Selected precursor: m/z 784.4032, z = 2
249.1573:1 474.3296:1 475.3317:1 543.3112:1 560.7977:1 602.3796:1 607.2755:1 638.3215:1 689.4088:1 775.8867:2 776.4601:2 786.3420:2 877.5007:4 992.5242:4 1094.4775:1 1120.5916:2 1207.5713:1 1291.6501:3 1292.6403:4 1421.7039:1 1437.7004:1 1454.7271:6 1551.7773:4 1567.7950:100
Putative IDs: {"IYGNQDTSSQLK[hydroxyisobutyryl]K": "fairly confident, 90%"}
Modified residues: hydroxyisobutyrylation on K12; Theoretical neutral mass: 1566.7890 Da; Precursor error: +1.8 ppm; Share of listed intensity explained: 91%; Cleavages seen: 11 of 12; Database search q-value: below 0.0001; Protein's organism: Mus musculus
Explained peaks:
  474.3296 y3
  602.3796 y4
  689.4088 y5
  776.4601 y6
  877.5007 y7
  992.5242 y8
  1120.5916 y9
  560.7977 y9 2+
  1291.6501 y11
  1454.7271 y12
  1094.4775 b10
  1207.5713 b11
  1421.7039 b12
  1437.7004 y12-NH3
  249.1573 a2
  775.8867 prec-NH3 2+
  1567.7950 prec
  543.3112 internal SQLK[hydroxyisobutyryl]

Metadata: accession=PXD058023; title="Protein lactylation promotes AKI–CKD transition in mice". Origin (species): Mus musculus. Experimental condition: material: kidney. Proteins were digested with trypsin. The instrument used was timsTOF Pro. Multiply charged fragments may be listed at their singly charged m/z, since the data were charge-deconvoluted.